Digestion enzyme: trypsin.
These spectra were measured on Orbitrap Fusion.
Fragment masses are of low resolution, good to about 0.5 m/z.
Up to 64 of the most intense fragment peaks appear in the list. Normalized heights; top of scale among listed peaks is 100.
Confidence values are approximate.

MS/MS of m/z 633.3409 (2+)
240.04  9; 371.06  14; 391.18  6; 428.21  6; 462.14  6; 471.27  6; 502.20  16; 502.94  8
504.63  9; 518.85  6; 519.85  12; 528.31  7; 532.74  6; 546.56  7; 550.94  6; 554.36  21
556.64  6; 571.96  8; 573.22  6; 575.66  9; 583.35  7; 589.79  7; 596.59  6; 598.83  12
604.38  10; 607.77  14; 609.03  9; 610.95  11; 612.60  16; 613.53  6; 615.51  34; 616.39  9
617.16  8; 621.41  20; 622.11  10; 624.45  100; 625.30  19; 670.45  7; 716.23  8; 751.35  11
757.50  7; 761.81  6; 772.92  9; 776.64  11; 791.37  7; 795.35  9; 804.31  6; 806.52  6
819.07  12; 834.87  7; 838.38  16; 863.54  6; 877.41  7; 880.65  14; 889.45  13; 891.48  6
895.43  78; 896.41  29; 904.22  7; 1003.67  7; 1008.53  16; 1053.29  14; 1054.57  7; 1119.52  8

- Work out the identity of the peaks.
  624.45,precursor-H2O++
895.43,y8
896.41,y8 isotope
554.36,y10++
838.38,y7
1008.53,y9
751.35,y6
604.38,y5
240.04,b3-H2O
1119.52,b11
428.21,b5

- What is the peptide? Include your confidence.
    GTVLGSFNTIEK, probability 0.99

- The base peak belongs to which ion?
  The peak at m/z 624.45 is precursor-H2O++: the whole peptide after loss of water.

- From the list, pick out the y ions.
  y5, y6, y7, y8, y9 and y10.